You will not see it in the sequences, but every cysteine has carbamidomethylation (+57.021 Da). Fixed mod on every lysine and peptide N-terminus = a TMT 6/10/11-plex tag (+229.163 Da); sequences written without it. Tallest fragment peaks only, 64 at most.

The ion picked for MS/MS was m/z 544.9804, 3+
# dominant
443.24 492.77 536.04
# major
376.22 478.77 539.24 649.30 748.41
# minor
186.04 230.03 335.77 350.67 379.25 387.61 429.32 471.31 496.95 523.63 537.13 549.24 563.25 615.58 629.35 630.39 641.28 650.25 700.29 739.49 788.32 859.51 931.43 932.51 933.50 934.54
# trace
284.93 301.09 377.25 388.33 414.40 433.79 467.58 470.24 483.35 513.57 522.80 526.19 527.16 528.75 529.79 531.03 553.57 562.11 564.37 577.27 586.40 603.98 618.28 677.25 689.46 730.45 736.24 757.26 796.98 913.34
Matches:
1. GLYHGQVLCK (0.99)
Elemental formula: C68[13C]8H123N17[15N]2O18S | Calculated mass: 1631.9223 Da | Mass error: -1.8 ppm | Share of listed intensity explained: 66% | Cleavages seen: 7 of 9 | From protein: Trifunctional enzyme subunit alpha, mitochondrial (HADHA, P40939) | Residues: 341-350 | Neutral mass: 1631.919 Da | Specificity: one end was not made by the enzyme
Fragment annotation: 492.77 b7(2+) | 443.24 b6(2+) | 536.04 y7(2+) or y2 | 649.30 y3 | 539.24 precursor-18(3+) | 748.41 y4 | 376.22 y1 | 700.29 b4 | 933.50 y6 | 350.67 b4(2+) | 563.25 b3 | 650.25 y3 isotope | 379.25 b5(2+) | 629.35 b9(2+) | 549.24 b8(2+) | 757.26 b5 | 377.25 y1 isotope | 564.37 b3 isotope

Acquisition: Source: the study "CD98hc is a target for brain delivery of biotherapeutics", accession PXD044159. Sample species: Homo sapiens. Proteolysis was carried out with trypsin. Note that the data were acquired on Orbitrap Fusion with CID fragmentation. Expect fragment mass errors of up to 0.5 m/z.